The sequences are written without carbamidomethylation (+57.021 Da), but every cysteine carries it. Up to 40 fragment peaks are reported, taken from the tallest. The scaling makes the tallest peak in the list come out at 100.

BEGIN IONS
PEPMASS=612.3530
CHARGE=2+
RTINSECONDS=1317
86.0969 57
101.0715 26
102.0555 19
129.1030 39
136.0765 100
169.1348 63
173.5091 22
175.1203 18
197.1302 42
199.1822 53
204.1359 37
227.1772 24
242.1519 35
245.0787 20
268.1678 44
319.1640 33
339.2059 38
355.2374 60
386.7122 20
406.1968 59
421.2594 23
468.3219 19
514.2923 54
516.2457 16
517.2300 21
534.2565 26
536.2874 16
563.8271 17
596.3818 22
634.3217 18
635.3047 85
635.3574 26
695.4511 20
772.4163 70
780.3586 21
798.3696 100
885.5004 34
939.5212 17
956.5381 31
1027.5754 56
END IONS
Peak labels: imm L/I 86.0969, a2 169.1348, y1 175.1203, b2 197.1302, internal-VAA 242.1519, b3 268.1678, b4 339.2059, internal-VAAL 355.2374, y6 2+ 386.7122, y3 421.2594, y9 2+ 514.2923, y4 536.2874, y10 2+ 563.8271, y5 635.3574, y6 772.4163, y7 885.5004, y8-NH3 939.5212, y8 956.5381, y9 1027.5754
Sequence: PVAALHVDFVR (prob. 99%)
Calculated mass: 1222.6822 Da; Explained intensity: 48%; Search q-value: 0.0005; Specificity: one end was not made by the enzyme

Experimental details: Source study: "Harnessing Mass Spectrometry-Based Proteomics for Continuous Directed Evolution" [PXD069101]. The sample under study is from Saccharomyces cerevisiae. Yeast OrthoRep populations carrying the Arabidopsis methionine synthases AtMS1 or AtMS2 were continuously evolved under rising selenomethionine in methionine-free medium. Label-free untargeted proteomics compared evolved with unevolved (starter) populations of each enzyme to assess target enzyme abundance and host methionine metabolic adaptation. Sample conditions: method: nano C18 LC, Orbitrap Fusion DDA, label-free. Enzyme used for proteolysis: trypsin. Fragmentation: HCD.